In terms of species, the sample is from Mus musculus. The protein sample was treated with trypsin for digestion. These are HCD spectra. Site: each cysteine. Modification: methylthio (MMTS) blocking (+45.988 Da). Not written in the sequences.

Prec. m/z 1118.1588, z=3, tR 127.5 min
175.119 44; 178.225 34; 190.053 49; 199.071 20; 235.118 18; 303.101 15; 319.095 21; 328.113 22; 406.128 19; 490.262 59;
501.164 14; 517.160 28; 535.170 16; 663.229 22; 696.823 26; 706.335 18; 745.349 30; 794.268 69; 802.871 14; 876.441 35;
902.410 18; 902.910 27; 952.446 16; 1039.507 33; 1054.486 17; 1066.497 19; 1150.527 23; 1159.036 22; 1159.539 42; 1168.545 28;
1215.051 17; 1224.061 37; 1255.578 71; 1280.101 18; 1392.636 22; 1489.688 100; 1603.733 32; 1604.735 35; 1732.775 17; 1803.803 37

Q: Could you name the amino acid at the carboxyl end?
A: Arginine, symbol R.

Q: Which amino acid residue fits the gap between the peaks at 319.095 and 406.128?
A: Observed difference: 87.033. Matching residue: serine (S). Residue mass: 87.032.

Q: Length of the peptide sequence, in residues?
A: Residue count: 29.

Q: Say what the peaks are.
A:
175.12: y1
490.26: y4
706.34: y6
876.44: y8
1039.51: y9
1168.55: y10
1255.58: y11
1392.64: y12
696.82: y12++
1489.69: y13
745.35: y13++
1603.73: y14
1732.78: y15
1803.80: y16
902.41: y16++
1066.50: y19++
1159.04: y21++
1280.10: y23++
190.05: b1
319.10: b2
406.13: b3
535.17: b4
663.23: b5
794.27: b6
1150.53: y10-H2O
1215.05: y22-NH3++
517.16: b4-H2O
235.12: internal PH
902.91: y16++ isotope
1159.54: y21++ isotope
1604.74: y14 isotope

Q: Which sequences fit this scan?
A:
#1 [Acetyl]-M[Oxidation]ESEQMLEGQTQVAENPHSEYGLTDSVER	0.99

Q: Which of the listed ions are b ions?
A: b1, b2, b3, b4, b5 and b6.

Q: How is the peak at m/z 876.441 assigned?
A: m/z 876.441 is assigned as y8, that is, the last 8 residues (GLTDSVER), charge 1+.